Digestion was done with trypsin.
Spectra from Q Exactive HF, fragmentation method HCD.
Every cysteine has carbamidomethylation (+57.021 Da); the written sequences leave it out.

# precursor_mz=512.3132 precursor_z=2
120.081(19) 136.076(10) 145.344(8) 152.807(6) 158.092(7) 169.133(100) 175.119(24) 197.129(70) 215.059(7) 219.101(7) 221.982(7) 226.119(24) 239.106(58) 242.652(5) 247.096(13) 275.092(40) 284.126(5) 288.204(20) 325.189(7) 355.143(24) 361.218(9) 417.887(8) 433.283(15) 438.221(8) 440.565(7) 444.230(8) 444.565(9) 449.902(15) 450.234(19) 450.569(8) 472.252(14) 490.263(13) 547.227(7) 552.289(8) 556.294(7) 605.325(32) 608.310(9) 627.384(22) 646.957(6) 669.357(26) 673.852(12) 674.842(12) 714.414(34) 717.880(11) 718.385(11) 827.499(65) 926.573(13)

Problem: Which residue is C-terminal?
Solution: R, arginine.

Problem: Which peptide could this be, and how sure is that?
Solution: PVISPLELR (confidence 99%)

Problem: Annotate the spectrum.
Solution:
175.119 y1
288.204 y2
627.384 y5
714.414 y6
827.499 y7
926.573 y8
197.129 b2
158.092 y1-NH3
169.133 a2

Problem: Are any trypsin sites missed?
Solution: None.

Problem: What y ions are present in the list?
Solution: y1, y2, y5, y6, y7 and y8.

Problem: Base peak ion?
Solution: m/z 169.133 corresponds to a2, i.e. the first 2 residues (PV), charge 1+, minus CO.

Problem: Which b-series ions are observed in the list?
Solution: b2.